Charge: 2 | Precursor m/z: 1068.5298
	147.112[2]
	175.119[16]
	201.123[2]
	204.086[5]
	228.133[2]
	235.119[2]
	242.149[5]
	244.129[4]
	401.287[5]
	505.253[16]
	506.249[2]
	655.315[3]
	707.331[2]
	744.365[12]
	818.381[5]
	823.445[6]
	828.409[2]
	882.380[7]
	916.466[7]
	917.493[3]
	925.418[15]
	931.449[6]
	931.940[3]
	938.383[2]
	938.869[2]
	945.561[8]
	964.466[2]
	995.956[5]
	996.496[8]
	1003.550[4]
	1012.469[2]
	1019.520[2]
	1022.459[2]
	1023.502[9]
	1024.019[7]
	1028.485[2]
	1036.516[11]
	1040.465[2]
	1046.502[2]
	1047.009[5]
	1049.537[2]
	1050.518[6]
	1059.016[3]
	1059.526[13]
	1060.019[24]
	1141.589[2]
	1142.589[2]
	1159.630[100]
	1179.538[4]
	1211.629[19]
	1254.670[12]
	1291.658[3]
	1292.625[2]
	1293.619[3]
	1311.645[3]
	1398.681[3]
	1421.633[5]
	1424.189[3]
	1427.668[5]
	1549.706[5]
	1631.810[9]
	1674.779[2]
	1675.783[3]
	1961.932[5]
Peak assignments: y1 +R 175.119, y4 +AQM 505.253, y7 +QYE 925.418, y10²⁺ +LRD 655.315, b2 +LQ 242.149, b10 1211.629, b13 +QYE 1631.810, b16 +AQM 1961.932, y11-NH3 1421.633, y12-NH3 1549.706, parent-H2O²⁺ 1059.526, parent-NH3²⁺ 1060.019
Match: LQQSLQELRDQYEAQMR
Certainty: probable, 90%
Modified residues: none
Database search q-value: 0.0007
Protein: Lamin Dm0 (100122279, A0A7M7GAW3)
Species: Nasonia vitripennis
Measured neutral mass: 2135.045 Da
Residues the ladder does not order: L1-Q2, Q3-E7, L8-D10, Q11-E13, A14-M16

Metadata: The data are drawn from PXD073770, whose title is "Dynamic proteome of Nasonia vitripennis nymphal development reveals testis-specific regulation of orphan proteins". Species sampled: Nasonia vitripennis. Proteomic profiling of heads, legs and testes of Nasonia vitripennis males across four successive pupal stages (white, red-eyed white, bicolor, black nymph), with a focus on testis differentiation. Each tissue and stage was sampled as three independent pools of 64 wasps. Digested with trypsin. Instrument for these spectra: Q Exactive HF.